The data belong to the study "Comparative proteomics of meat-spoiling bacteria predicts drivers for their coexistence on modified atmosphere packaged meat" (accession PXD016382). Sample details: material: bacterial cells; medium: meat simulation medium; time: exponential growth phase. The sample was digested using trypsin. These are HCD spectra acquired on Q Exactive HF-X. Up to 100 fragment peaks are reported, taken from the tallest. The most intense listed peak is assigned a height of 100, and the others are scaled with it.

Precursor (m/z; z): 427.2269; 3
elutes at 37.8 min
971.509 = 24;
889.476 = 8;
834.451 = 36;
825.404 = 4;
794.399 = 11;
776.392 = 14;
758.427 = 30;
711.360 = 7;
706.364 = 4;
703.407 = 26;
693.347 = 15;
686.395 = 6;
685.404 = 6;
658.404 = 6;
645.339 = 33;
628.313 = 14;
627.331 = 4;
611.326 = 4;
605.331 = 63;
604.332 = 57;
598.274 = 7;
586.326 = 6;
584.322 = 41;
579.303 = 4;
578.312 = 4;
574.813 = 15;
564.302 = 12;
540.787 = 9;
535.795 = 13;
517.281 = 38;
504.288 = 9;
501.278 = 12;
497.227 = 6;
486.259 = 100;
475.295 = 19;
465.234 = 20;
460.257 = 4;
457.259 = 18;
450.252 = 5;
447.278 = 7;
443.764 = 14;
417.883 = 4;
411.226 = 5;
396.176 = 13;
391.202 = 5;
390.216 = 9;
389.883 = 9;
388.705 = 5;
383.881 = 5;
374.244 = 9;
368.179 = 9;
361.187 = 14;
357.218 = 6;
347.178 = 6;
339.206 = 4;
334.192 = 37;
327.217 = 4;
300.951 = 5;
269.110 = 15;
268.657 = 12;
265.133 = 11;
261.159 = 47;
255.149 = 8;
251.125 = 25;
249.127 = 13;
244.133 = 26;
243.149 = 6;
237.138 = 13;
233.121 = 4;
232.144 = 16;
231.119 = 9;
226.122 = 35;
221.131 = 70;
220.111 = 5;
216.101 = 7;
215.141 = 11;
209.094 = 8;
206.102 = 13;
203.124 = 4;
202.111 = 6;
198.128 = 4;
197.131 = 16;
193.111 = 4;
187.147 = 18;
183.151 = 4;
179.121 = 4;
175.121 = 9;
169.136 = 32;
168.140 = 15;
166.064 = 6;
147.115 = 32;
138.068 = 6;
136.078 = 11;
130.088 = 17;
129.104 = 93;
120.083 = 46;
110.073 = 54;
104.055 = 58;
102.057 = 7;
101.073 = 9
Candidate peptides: {"MFDKLQGVEGR": "very high"}
PTMs: none; Theoretical neutral mass: 1278.6391 Da; Mass error: +15.5 ppm; Share of listed intensity explained: 21%; Backbone bonds with an ion: 10 of 10; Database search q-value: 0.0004; From protein: Peptide chain release factor 1 (prfA, A0A2R7ZYJ0); Position in protein: 1-11; Observed mass: 1278.659 Da; Residues the ladder does not order: none
Fragment ions: 101.073 -> imm. Q | 102.057 -> imm. E | 104.055 -> imm. M | 120.083 -> imm. F | 175.121 -> y_1 | 232.144 -> y_2 | 251.125 -> a_2 | 361.187 -> y_3 | 443.764 -> y_8^2+ | 460.257 -> y_4 | 501.278 -> y_9^2+ | 517.281 -> y_5 | 574.813 -> y_10^2+ | 627.331 -> y_6-18 | 628.313 -> y_6-17 | 645.339 -> y_6 | 758.427 -> y_7
Probably mixed in: IPVHMVETINK (3+, m/z 427.58): 147.115 -> y_1 | 261.159 -> y_2 | 374.244 -> y_3 | 447.278 -> b_4 | 475.295 -> y_4 | 703.407 -> y_6 | 834.451 -> y_7 | 971.509 -> y_8